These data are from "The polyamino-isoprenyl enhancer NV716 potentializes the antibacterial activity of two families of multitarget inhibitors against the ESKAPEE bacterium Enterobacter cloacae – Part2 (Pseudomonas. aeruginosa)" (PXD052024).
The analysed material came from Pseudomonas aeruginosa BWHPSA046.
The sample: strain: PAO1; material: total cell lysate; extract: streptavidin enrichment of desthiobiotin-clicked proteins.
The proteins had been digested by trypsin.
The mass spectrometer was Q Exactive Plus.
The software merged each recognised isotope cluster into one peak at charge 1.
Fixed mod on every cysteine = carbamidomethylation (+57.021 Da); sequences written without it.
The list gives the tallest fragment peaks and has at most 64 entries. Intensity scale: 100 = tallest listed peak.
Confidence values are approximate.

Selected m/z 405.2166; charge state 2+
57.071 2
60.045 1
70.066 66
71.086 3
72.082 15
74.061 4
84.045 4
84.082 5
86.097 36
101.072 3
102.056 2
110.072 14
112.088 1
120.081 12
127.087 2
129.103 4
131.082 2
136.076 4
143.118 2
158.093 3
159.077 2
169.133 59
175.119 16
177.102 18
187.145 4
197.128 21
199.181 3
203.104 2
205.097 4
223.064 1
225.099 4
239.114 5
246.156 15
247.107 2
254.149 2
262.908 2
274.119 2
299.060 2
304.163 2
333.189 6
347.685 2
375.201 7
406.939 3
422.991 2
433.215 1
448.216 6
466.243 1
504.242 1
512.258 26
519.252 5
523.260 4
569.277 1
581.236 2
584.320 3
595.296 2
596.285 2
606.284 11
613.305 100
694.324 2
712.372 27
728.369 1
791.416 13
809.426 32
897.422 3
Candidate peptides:
- PVTHEAR - very high
PTMs: none
Chemical formula: C34H56N12O11
Calculated monoisotopic mass: 808.4192 Da
Mass error: -0.6 ppm
Bond coverage: 6 of 6
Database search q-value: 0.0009
Source protein: Pyruvate dehydrogenase E1 component (aceE, Q59637)
Observed mass: 808.419 Da
Residues whose order the peaks leave open: none
Explained peaks:
m/z 175.119: y1
m/z 246.156: y2
m/z 375.201: y3
m/z 512.258: y4
m/z 613.305: y5
m/z 712.372: y6
m/z 197.128: b2
m/z 158.093: y1-NH3
m/z 595.296: y5-H2O
m/z 347.685: y6-H2O^2
m/z 169.133: a2
m/z 809.426: parent
m/z 239.114: internal TH
m/z 70.066: imm. P
m/z 72.082: imm. V
m/z 74.061: imm. T
m/z 84.045: imm. E-H2O
m/z 102.056: imm. E
m/z 110.072: imm. H
m/z 112.088: imm. R-NH3